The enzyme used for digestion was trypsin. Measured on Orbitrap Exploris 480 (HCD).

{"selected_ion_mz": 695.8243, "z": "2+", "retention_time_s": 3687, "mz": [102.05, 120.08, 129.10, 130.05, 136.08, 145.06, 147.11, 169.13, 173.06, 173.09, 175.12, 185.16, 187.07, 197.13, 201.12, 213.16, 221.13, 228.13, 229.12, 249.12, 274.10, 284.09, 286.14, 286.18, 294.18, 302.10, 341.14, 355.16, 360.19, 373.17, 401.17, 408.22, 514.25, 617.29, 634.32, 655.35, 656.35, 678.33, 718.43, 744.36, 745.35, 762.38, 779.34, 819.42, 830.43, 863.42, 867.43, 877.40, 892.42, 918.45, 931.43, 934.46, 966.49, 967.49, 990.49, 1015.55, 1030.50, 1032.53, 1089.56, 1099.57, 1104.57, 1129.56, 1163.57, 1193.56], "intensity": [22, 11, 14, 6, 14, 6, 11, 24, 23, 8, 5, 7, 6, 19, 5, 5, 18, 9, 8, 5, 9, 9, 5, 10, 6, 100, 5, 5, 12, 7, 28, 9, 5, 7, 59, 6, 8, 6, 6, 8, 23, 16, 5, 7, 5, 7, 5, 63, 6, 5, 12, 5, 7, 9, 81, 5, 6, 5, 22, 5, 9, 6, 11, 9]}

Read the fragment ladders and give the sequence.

The precursor at m/z 695.8243, charge 2+, has a neutral mass of 1389.634 Da.

Here is the y series, read from the C-terminus and starting from water plus a proton (19.018):
y1 147.11: +128.09 = K
y2 294.18: +147.07 = F
y3 408.22: +114.04 = N
y5 634.32: +226.10 = a gap that could be E + P
y6 762.38: +128.06 = Q
y7 877.40: +115.02 = D
y8 990.49: +113.09 = L/I
y9 1089.56: +99.07 = V
Remainder from the last y ion to MH+: 301.08 = an unassigned stretch

b series, read from the N-terminus, beginning at a proton (1.007):
b2 173.06: +172.05 = a gap that could be D + G
b3 302.10: +129.04 = E
b4 401.17: +99.07 = V
b5 514.25: +113.08 = L/I

Combined: (172.05 Da)EVLDQ(226.10 Da)NFK. These steps give only the mass of each gap. Each L may be isoleucine.

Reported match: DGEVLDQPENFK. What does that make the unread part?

DG accounts for the 172.05 gap (calc. 172.048).
PE accounts for the 226.10 gap (calc. 226.095).
Peptide mass: 1389.641 Da (calculated).

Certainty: 99%
Peak identities: 102.05 [immonium E]; 120.08 [immonium F]; 129.10 [y1-H2O]; 145.06 [a2]; 147.11 [y1]; 173.06 [b2]; 185.16 [VL-CO internal]; 187.07 [GE internal]; 201.12 [EV-CO internal]; 213.16 [VL internal]; 229.12 [EV internal]; 274.10 [a3]; 284.09 [b3-H2O]; 286.14 [GEV internal]; 294.18 [y2]; 302.10 [b3]; 341.14 [DQP internal]; 355.16 [QPE internal]; 373.17 [a4]; 401.17 [b4]; 408.22 [y3]; 514.25 [b5]; 617.29 [y5-NH3]; 634.32 [y5]; 744.36 [y6-H2O]; 745.35 [y6-NH3]; 762.38 [y6]; 877.40 [y7]; 990.49 [y8]; 1089.56 [y9]